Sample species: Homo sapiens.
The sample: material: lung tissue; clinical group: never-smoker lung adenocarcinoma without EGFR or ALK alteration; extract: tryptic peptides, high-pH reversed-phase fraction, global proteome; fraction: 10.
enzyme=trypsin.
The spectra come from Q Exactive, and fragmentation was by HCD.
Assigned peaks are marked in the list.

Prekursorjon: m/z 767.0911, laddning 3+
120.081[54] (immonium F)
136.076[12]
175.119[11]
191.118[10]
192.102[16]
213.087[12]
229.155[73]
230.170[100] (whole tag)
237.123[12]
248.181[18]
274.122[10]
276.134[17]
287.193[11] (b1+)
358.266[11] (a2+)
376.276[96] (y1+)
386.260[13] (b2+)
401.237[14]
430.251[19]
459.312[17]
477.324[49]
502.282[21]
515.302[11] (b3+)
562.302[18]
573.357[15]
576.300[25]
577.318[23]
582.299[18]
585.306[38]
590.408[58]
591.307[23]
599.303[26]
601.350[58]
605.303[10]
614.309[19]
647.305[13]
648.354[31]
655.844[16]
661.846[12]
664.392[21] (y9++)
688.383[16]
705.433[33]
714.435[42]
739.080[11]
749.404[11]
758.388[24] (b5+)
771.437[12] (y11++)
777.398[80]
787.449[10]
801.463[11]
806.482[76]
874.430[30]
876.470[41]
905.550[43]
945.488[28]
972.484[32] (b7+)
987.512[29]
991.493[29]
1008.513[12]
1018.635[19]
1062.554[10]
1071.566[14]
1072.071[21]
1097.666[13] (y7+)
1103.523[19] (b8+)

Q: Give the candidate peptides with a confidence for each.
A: (+229.16)-GVEQDVDMVFASFIRK(+229.16) 99%

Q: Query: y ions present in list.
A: y1, y7, y9 and y11.

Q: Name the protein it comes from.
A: Pyruvate kinase PKM (PKM, P14618), residues 232 to 247.

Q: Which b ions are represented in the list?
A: b1, b2, b3, b5, b7 and b8.